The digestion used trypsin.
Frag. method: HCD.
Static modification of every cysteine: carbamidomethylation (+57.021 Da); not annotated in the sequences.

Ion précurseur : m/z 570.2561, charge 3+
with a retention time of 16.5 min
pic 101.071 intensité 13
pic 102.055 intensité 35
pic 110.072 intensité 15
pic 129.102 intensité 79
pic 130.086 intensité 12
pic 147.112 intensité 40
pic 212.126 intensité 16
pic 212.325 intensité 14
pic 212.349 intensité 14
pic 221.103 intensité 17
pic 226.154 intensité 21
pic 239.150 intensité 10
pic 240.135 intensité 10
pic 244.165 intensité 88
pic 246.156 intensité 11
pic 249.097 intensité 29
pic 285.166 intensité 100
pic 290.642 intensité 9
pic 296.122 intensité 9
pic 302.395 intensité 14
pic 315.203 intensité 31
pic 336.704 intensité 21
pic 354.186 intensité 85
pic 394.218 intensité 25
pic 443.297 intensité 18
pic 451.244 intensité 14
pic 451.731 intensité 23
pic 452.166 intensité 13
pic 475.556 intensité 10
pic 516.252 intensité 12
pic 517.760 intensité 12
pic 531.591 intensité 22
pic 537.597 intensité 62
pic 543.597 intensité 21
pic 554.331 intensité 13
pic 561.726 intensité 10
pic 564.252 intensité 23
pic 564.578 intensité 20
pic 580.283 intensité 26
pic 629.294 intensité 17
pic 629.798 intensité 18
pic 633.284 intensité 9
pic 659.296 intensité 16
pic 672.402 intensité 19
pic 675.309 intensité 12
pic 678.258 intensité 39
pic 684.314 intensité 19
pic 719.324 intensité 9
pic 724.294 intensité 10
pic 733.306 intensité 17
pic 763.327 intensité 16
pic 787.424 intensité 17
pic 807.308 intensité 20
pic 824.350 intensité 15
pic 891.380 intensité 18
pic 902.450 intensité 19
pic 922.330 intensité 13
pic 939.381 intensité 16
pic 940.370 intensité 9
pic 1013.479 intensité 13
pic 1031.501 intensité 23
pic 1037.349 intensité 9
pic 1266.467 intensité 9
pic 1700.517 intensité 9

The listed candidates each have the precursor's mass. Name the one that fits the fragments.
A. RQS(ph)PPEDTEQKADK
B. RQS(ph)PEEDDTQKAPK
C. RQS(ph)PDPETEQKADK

The peptide is RQS(ph)PEEDDTQKAPK (B).

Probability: 0.99
Assignments: 285.166 b2; 244.165 y2; 354.186 b3-H3PO4; 129.102 y1-H2O; 537.597 parent-H3PO4 3+; 147.112 y1; 678.258 b5; 102.055 immonium E; 315.203 y3; 580.283 b5-H3PO4; 394.218 y7 2+; 564.252 parent-H2O 3+; 1031.501 y9; 451.731 y8 2+; 226.154 y2-H2O; 336.704 y6 2+; 807.308 b6; 564.578 parent-NH3 3+; 902.450 y8; 684.314 b12-H3PO4 2+; 672.402 y6; 443.297 y4; 629.798 y11 2+ M+1; 733.306 b12 2+; 629.294 y11 2+; 787.424 y7; 939.381 b8-H3PO4; 824.350 b7-H3PO4; 451.244 b4-H3PO4; 101.071 immonium Q; 1013.479 y9-H2O; 554.331 y5-NH3; 452.166 b3; 922.330 b7; 516.252 y9 2+; 130.086 y1-NH3; 724.294 b12-H2O 2+; 1266.467 b10; 1037.349 b8; 940.370 b8-H3PO4 M+1; 290.642 b5-H3PO4 2+